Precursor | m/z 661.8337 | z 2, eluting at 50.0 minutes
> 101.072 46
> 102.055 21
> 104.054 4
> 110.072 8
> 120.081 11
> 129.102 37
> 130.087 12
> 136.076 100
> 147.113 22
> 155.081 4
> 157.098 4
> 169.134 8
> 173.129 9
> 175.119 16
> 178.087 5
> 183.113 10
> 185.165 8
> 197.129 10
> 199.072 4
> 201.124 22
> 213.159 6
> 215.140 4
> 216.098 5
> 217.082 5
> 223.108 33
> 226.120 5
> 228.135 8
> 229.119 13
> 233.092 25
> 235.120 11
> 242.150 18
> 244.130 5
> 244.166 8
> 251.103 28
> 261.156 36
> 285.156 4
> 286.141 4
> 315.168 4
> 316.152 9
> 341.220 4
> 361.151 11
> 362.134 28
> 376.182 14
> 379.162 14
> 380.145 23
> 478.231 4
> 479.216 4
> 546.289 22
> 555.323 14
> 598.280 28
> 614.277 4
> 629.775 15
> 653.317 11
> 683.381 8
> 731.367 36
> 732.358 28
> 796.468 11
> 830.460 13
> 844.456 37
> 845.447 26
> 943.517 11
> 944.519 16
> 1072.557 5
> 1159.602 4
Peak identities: 129.102 -> y1-18, 130.087 -> y1-17, 136.076 -> immonium Y, 147.113 -> y1, 185.165 -> VL-28 internal, 199.072 -> SQ(+0.98)-18 internal, 201.124 -> Q(+0.98)V-28 internal, 213.159 -> VL internal, 217.082 -> SQ(+0.98) internal, 223.108 -> a2, 229.119 -> Q(+0.98)V internal, 233.092 -> b2-18, 244.130 -> y2-17, 251.103 -> b2, 261.156 -> y2, 285.156 -> NGL internal, 286.141 -> GLD internal, 316.152 -> SQ(+0.98)V internal, 362.134 -> b3-18, 376.182 -> y3, 380.145 -> b3, 479.216 -> b4, 546.289 -> y5, 653.317 -> precursor-17^2, 731.367 -> y7, 844.456 -> y8, 943.517 -> y9, 1072.557 -> y10, 1159.602 -> y11
Peptide matches:
  YSQ(+0.98)VLANGLDNK (prob. 0.65)
  YSQVLAN(+0.98)GLDNK (prob. 0.30)
Observed mass: 1321.653 Da

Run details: Organism(s): Homo sapiens. Recorded for this sample: material: erythroid cells differentiated from umbilical cord blood; fraction: SCX fraction 2; method: label-free, Q Exactive. Digest: trypsin. The data were collected using HCD fragmentation.